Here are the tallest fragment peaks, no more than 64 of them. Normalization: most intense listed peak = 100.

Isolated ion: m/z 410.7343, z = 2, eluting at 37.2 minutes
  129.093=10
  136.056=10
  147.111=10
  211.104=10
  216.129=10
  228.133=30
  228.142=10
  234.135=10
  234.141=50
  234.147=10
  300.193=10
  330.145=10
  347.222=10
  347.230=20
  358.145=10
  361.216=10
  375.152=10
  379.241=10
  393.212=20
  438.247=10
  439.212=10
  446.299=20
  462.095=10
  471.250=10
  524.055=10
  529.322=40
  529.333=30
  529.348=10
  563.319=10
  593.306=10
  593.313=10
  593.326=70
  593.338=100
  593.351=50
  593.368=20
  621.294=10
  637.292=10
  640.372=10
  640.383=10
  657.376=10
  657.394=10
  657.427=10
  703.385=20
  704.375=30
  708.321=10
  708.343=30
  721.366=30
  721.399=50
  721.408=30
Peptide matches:
- VQM(+15.99)VLSK, probability 0.99
PTMs: oxidation on M3; Calculated monoisotopic mass: 819.4524 Da; Matched intensity: 38%; Bond coverage: 6 of 6; Measured neutral mass: 819.454 Da; Order not shown by the fragments: none
Assigned peaks:
- 147.11: y1+
- 211.10: b2-NH3+
- 228.13: b2+
- 234.15: y2+
- 300.19: int. VLS
- 347.23: y3+
- 358.15: b3-NH3+
- 446.30: y4+
- 529.33: y5-CH4SO+
- 593.34: y5+
- 657.39: y6-CH4SO+
- 703.39: y6-H2O+
- 704.38: y6-NH3+
- 721.40: y6+

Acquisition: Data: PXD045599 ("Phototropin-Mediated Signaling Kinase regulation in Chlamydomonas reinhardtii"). The origin of the sample is Chlamydomonas reinhardtii. Cleaved with trypsin. Recorded on TripleTOF 5600.